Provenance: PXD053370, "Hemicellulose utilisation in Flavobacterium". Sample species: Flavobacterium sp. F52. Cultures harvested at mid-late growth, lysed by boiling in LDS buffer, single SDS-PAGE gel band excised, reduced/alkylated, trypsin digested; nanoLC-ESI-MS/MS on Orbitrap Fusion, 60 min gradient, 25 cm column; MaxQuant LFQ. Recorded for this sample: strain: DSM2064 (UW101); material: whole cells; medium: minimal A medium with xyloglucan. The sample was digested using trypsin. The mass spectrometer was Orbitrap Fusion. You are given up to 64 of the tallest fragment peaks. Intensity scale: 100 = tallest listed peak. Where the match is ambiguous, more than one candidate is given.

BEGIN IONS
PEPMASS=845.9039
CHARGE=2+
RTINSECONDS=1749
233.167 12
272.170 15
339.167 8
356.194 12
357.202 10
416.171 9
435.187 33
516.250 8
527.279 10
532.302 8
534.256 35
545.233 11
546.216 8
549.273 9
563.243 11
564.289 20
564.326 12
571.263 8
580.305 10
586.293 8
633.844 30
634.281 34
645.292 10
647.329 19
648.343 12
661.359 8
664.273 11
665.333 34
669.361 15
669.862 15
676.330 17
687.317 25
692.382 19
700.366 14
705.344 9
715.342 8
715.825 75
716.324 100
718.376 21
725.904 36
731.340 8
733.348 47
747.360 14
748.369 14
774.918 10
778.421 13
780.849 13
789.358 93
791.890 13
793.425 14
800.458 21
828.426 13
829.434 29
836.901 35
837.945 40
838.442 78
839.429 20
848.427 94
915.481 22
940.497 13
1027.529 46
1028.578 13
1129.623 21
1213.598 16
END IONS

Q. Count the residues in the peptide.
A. It has 14 residues.

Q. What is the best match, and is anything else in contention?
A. IFGC[Carbamidomethyl]GESFTQFNKR - very high, 99%

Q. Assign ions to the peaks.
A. 233.167 a(2), 564.326 y(4), 664.273 b(6), 687.317 y(11) 2+, 692.382 y(5), 715.825 y(12) 2+, 716.324 y(12) 2+ isotope, 780.849 y(13)-NH3 2+, 789.358 y(13) 2+, 793.425 y(6), 836.901 precursor-H2O 2+, 940.497 y(7), 1027.529 y(8), 1213.598 y(10)